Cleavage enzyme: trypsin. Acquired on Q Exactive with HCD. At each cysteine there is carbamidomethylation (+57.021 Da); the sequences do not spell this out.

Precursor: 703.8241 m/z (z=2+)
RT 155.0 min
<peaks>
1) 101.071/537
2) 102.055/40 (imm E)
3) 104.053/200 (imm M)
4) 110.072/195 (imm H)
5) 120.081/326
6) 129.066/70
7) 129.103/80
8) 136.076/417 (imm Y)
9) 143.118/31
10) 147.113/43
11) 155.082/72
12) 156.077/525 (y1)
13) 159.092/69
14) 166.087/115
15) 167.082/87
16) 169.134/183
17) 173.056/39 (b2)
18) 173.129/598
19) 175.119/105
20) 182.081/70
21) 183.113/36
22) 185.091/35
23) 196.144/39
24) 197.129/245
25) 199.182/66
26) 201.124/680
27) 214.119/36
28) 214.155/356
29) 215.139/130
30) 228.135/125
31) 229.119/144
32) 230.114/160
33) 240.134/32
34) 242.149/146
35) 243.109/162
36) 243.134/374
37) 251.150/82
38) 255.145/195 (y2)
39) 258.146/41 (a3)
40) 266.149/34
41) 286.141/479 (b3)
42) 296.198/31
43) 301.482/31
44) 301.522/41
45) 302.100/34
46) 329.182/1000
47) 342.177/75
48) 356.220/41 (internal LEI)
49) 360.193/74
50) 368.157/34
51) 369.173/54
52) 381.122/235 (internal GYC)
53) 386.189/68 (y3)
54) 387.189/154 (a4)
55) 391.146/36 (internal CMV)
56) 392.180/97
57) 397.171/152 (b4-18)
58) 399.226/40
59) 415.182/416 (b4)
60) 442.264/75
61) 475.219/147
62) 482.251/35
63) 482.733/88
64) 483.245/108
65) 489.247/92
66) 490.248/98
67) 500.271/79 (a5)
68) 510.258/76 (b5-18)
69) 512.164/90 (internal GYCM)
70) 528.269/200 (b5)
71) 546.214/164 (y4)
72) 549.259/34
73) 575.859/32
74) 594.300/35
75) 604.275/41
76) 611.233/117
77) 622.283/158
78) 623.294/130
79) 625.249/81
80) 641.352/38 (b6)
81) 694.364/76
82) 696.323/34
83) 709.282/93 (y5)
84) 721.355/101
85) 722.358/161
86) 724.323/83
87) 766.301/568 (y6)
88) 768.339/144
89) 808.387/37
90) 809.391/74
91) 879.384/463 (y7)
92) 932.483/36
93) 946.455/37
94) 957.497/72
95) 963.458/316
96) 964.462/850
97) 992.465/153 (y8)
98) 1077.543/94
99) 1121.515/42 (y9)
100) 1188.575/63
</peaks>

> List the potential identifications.
GDLEILGYCMVH
Match confidence: 0.99